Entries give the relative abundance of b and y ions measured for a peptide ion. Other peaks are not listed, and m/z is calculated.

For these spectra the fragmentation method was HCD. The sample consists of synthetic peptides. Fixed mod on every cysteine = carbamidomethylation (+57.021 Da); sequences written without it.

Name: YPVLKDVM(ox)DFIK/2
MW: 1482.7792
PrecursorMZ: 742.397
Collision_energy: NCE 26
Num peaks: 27
147.113 23 y1
260.197 13 y2
261.123 30 b2
360.192 36 b3
407.265 21 y3
442.215 1 y7^2
473.276 25 b4
506.263 2 y8^2
522.292 5 y4
539.268 4 b9^2
562.805 7 y9^2
601.371 16 b5
612.339 20 y10^2
612.802 18 b10^2
660.865 100 y11^2
669.328 13 y5
716.398 7 b6
768.396 13 y6
815.466 4 b7
883.423 39 y7
962.502 3 b8
1011.518 43 y8
1077.529 14 b9
1124.602 39 y9
1223.670 24 y10
1320.723 1 y11
1337.681 16 b11

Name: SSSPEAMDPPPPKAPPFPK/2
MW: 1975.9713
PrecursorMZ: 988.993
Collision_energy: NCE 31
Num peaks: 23
147.113 3 y1
244.166 17 y2
391.234 1 y3
488.199 4 b5
488.287 3 y4
489.792 6 y9^2
538.319 8 y10^2
559.236 7 b6
585.340 49 y5
586.845 24 y11^2
656.377 7 y6
690.276 3 b7
805.303 6 b8
858.445 4 y16^2
881.524 5 y8
901.961 1 y17^2
978.577 22 y9
999.409 2 b10
1075.630 20 y10
1172.683 100 y11
1287.710 6 y12
1392.646 3 b14
1418.750 3 y13

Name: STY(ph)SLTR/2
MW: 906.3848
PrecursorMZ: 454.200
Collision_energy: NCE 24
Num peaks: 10
175.119 7 y1
189.087 28 b2
276.167 10 y2
389.251 6 y3
410.684 42 y6^2
432.117 4 b3
476.283 29 y4
519.149 3 b4
719.312 100 y5
820.360 7 y6

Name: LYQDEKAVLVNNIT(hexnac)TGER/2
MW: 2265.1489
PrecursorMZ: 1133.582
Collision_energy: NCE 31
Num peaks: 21
175.119 22 y1
277.155 19 b2
361.183 17 y3
405.213 25 b3
462.231 29 y4
520.240 25 b4
649.283 43 b5
766.358 19 y5
777.378 22 b6
848.415 100 b7
879.442 6 y6
947.483 89 b8
993.485 15 y7
1060.567 41 b9
1107.528 73 y8
1159.636 29 b10
1206.596 68 y9
1319.680 94 y10
1418.749 58 y11
1489.786 75 y12
1500.806 7 b13

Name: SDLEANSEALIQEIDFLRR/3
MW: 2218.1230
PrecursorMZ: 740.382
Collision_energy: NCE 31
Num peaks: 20
175.119 7 y1
203.066 16 b2
296.190 1 y4^2
316.150 18 b3
445.193 8 b4
516.230 3 b5
538.796 2 y8^2
591.373 16 y4
595.338 4 y9^2
651.880 5 y10^2
687.399 14 y11^2
706.399 1 y5
751.920 12 y12^2
795.436 28 y13^2
819.484 2 y6
852.457 52 y14^2
887.976 100 y15^2
952.497 56 y16^2
1009.039 14 y17^2
1066.553 1 y18^2

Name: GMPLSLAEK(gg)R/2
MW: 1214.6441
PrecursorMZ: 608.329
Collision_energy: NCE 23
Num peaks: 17
175.119 1 y1
189.069 2 b2
286.122 2 b3
399.206 2 b4
417.257 2 y2
465.772 1 y7^2
486.238 2 b5
514.298 100 y8^2
546.299 4 y3
579.819 15 y9^2
599.322 5 b6
617.337 9 y4
670.359 1 b7
730.421 5 y5
817.453 13 y6
930.537 3 y7
1027.589 8 y8

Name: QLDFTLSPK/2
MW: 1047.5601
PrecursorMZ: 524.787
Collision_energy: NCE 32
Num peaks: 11
147.113 13 y1
242.150 9 b2
244.166 100 y2
331.198 66 y3
346.703 3 y6^2
357.177 2 b3
444.282 22 y4
545.329 65 y5
692.398 25 y6
807.425 53 y7
920.509 7 y8

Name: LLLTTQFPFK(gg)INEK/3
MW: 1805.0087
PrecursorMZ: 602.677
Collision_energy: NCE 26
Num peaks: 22
147.113 2 y1
227.175 49 b2
276.155 1 y2
340.259 5 b3
390.198 6 y3
441.307 2 b4
495.274 21 y7^2
503.282 7 y4
568.809 8 y8^2
632.838 6 y9^2
670.413 4 b6
683.362 21 y10^2
733.886 37 y11^2
745.420 4 y5
790.428 100 y12^2
817.482 2 b7
846.970 16 y13^2
892.489 4 y6
989.541 48 y7
1136.610 14 y8
1264.668 2 y9
1365.716 1 y10

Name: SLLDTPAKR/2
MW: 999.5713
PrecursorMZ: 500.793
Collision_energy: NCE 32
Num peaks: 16
175.119 20 y1
201.123 100 b2
236.156 4 y4^2
286.679 22 y5^2
303.214 2 y2
314.207 8 b3
344.193 7 y6^2
374.251 3 y3
400.735 58 y7^2
429.234 6 b4
457.277 13 y8^2
471.304 66 y4
530.282 2 b5
572.352 79 y5
687.378 97 y6
800.462 82 y7